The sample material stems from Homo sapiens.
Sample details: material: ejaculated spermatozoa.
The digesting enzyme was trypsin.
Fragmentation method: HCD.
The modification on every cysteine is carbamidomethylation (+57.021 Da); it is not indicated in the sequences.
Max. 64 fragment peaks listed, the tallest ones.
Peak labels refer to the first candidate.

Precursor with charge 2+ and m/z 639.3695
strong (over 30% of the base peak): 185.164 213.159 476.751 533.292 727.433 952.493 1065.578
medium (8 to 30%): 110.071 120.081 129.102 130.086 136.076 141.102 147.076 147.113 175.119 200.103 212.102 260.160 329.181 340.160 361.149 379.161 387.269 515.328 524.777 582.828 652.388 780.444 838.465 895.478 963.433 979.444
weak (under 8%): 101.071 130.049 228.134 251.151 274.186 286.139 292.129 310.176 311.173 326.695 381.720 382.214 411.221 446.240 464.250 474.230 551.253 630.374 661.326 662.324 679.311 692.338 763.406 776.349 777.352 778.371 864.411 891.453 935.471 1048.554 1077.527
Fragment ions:
- 175.119: y1+ +R
- 274.186: y2+ +V
- 387.269: y3+ +L
- 515.328: y4+ +Q
- 652.388: y5+ +H
- 326.695: y5++
- 780.444: y6+ +Q
- 895.478: y7+ +D
- 952.493: y8+ +G
- 476.751: y8++
- 1065.578: y9+ +L
- 533.292: y9++
- 582.828: y10++ +V
- 213.159: b2+ +LV
- 763.406: b7+
- 446.240: b8++ +Q
- 935.471: y8-NH3+
- 1048.554: y9-NH3+
- 524.777: y9-NH3++
- 185.164: a2+
- 286.139: internal LGD
- 101.071: imm. Q
- 110.071: imm. H
Call: LVLGDQHQLVR
Est. probability: 0.99
Other candidates: none close
Modifications: none
Elemental formula: C56H96N18O16
Mass error: -0.6 ppm
Bonds covered: 10 of 10
Taxon: Homo sapiens